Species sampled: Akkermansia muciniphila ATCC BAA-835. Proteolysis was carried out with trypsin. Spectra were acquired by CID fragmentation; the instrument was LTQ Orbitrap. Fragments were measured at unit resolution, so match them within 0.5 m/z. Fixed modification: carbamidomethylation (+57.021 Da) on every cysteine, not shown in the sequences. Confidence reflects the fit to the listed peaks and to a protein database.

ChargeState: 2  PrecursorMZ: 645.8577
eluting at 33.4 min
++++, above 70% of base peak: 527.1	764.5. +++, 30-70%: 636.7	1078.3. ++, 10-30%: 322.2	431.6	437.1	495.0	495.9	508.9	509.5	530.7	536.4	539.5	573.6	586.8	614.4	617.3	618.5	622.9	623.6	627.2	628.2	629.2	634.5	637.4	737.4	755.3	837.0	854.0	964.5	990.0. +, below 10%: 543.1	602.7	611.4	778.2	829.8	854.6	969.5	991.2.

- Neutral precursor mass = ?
  1289.701 Da. Working: subtract the proton mass 1.00728 from the m/z, then multiply by 2.

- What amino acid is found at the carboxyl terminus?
  Arginine (R)

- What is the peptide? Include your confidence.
  #1 LVNTVEVVDFR (secure, 99%)

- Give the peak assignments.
  322.2 [y2], 437.1 [y3], 527.1 [b5], 617.3 [y5-H2O], 636.7 [prec-H2O++], 737.4 [b7-H2O], 755.3 [b7], 764.5 [y6], 854.6 [b8], 964.5 [y8], 969.5 [b9], 1078.3 [y9]

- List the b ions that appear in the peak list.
  b5, b7, b8 and b9.

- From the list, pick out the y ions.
  y2, y3, y6, y8 and y9.